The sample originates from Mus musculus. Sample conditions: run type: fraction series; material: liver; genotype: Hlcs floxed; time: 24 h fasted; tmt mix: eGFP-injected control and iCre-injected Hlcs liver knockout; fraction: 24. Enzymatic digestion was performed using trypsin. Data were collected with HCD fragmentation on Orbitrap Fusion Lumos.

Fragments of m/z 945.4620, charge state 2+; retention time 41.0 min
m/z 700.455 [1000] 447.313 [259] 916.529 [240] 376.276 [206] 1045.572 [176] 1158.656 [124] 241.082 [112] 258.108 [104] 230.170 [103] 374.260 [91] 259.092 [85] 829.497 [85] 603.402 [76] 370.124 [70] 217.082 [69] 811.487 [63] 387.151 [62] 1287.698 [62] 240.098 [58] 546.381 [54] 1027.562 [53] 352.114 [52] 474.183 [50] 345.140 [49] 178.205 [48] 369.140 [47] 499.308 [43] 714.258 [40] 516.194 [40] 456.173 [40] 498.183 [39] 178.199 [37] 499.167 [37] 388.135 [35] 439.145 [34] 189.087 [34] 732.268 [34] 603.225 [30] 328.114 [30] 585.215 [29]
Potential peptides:
1) SEQEEELESEPGVAK[TMT6plex] - 0.99
Chemical formula: C76[13C]4H129N18[15N]O33
Matched intensity: 90%
Cleavages seen: 13 of 14
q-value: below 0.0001
Taxon: Mus musculus
Precursor neutral mass: 1888.909 Da
Residues whose order the peaks leave open: S1-E2
Assignments:
m/z 700.455 [1000] [y5] 447.313 [259] [y2] 916.529 [240] [y7] 376.276 [206] [y1] 1045.572 [176] [y8] 1158.656 [124] [y9] 241.082 [112] [internal EE-H2O] 258.108 [104] [internal EQ] 230.170 [103] [whole tag] 374.260 [91] [unassigned] 259.092 [85] [internal EE] 829.497 [85] [y6] 603.402 [76] [y4] 370.124 [70] [internal EEE-H2O] 217.082 [69] [b2] 811.487 [63] [y6-H2O] 387.151 [62] [internal EQE] 1287.698 [62] [y10] 240.098 [58] [internal EQ-H2O] 546.381 [54] [y3] 1027.562 [53] [y8-H2O] 352.114 [52] [unassigned] 474.183 [50] [b4] 345.140 [49] [b3] 178.205 [48] [unassigned] 369.140 [47] [internal EQE-H2O] 499.308 [43] [unassigned] 714.258 [40] [b6-H2O] 516.194 [40] [internal EQEE] 456.173 [40] [b4-H2O] 498.183 [39] [unassigned] 178.199 [37] [unassigned] 499.167 [37] [unassigned] 388.135 [35] [internal EEE] 439.145 [34] [unassigned] 189.087 [34] [a2] 732.268 [34] [b6] 603.225 [30] [b5] 328.114 [30] [b3-NH3] 585.215 [29] [b5-H2O]